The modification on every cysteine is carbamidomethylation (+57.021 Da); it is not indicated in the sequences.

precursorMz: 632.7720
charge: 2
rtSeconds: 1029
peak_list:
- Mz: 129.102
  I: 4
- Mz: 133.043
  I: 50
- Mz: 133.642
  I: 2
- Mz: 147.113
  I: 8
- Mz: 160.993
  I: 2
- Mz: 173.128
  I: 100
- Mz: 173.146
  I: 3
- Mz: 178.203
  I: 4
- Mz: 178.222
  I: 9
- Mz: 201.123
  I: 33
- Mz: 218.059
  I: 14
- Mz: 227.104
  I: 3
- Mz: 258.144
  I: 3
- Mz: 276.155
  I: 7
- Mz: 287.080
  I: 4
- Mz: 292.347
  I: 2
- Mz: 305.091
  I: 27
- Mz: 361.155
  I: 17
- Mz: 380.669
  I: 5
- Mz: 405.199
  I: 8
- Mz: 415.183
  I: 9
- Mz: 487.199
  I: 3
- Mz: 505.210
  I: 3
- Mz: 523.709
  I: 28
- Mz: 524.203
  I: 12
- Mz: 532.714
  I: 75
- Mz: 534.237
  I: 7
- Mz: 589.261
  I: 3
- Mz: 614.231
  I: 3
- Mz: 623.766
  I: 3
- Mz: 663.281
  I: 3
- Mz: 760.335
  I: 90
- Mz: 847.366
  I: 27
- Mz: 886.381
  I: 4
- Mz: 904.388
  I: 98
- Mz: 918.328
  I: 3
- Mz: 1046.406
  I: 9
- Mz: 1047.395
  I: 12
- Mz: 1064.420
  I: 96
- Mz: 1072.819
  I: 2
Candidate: SLCGSPEEEEK [almost certain, 99%]
Modifications: only the fixed ones
Theoretical neutral mass: 1263.5289 Da
Mass error: +0.4 ppm
Intensity explained: 96%
Backbone bonds with an ion: 10 of 10
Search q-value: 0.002
Residues whose order the peaks leave open: none
Fragment ions:
129.10  y1-H2O
133.04  immonium C(cam)
147.11  y1
173.13  a2
201.12  b2
218.06  internal CG
227.10  internal PE
258.14  y2-H2O
276.16  y2
287.08  internal CGS-H2O
305.09  internal CGS
361.16  b3
380.67  y6²⁺
405.20  y3
415.18  y7-H2O²⁺
487.20  b5-H2O
505.21  b5
523.71  y9-H2O²⁺
524.20  y9-NH3²⁺
532.71  y9²⁺
534.24  y4
589.26  y10²⁺
614.23  internal PEEEE
623.77  precursor-H2O²⁺
663.28  y5
760.34  y6
847.37  y7
886.38  y8-H2O
904.39  y8
1046.41  y9-H2O
1047.40  y9-NH3
1064.42  y9

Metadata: Sample details: run type: standard; material: synthetic tryptic peptide pool. Which instrument and fragmentation? Orbitrap Fusion ETD and HCD. Origin: chemical peptide synthesis.